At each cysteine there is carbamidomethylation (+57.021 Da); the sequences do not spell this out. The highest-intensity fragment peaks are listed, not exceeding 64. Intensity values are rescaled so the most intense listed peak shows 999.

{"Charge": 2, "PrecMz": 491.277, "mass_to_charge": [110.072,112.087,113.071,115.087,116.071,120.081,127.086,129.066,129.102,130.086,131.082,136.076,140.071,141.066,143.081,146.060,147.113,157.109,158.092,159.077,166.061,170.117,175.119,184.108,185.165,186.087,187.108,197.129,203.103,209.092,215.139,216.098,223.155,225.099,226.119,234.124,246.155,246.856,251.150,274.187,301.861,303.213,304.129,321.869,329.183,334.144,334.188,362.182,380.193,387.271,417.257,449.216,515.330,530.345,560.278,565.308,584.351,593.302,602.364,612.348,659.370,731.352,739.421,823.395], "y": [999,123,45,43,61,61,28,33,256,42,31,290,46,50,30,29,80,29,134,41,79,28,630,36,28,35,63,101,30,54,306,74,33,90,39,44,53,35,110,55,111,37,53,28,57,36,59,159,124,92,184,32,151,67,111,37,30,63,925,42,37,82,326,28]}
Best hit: ELHSQLVR
Estimated confidence: firm, 99%
Close rivals: none
PTMs: none
Theoretical neutral mass: 980.5403 Da
Backbone bonds with an ion: 6 of 7
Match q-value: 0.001
Residues the ladder does not order: E1-L2
Peak labels:
y1	175.119
y2	274.187
y3	387.271
y4	515.330
y5	602.364
y6	739.421
b3	380.193
y1-H2O	157.109
y1-NH3	158.092
y5-H2O	584.351
b3-H2O	362.182
b4-H2O	449.216
a2	215.139
internal SQ	216.098
internal LH-CO	223.155
internal HS	225.099
internal LH	251.150
internal SQL	329.183
imm(H)	110.072
imm(R-NH3)	112.087

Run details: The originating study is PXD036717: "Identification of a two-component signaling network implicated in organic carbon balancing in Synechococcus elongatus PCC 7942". Sample from Synechococcus elongatus PCC 7942 = FACHB-805. Experimental condition: strain: PCC 7942; material: cells; genotype: sucrose export strain (CscB-SPS); extract: streptavidin-enriched biotinylated proteins; comparison: ManS-APEX2 bait versus parent strain without fusion. For digestion, trypsin was used. The instrument in this experiment was Q Exactive. Fragments with a clear isotope pattern were recalculated as singly charged ions.